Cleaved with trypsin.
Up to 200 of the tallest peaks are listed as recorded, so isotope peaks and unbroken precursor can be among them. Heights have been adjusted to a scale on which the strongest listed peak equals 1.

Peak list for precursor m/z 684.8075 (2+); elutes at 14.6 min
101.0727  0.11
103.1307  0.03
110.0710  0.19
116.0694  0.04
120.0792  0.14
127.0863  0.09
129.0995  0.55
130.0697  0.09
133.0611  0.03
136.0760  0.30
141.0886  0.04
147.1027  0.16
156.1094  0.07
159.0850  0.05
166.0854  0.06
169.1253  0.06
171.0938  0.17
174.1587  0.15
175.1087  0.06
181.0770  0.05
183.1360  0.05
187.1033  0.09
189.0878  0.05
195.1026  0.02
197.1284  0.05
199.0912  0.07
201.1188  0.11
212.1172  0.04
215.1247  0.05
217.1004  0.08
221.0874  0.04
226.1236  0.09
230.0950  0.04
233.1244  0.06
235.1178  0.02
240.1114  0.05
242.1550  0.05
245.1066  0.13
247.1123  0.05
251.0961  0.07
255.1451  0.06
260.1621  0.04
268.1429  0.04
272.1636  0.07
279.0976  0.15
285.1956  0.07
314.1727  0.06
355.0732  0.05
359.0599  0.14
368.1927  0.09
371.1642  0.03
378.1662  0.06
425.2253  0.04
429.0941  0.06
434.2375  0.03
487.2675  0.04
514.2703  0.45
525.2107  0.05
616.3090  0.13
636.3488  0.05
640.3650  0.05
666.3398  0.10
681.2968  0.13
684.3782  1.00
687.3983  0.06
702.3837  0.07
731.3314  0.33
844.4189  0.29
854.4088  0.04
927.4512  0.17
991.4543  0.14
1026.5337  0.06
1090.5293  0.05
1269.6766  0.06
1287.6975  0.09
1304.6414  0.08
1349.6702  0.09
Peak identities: y4 (487.2675), y5 (616.3090), y6 (731.3314), y7 (844.4189), y8 (991.4543), y9 (1090.5293), b2 (279.0976), b3 (378.1662), b4 (525.2107), y2-NH3 (255.1451), y8-CH4SO (927.4512), Imm-Q (101.0727), Imm-Y (136.0760)
Best match: YDVM[Oxidation]IDEQSPR
Confidence in the match: high
Could also be: none close
Mods: oxidation on M4 | Monoisotopic mass: 1367.6027 Da | Mass error: -1.7 ppm | Matched intensity: 23% | Backbone bonds with an ion: 6 of 10 | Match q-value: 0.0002 | Precursor neutral mass: 1367.600 Da | Residues whose order the peaks leave open: Y1-D2, Q8-R11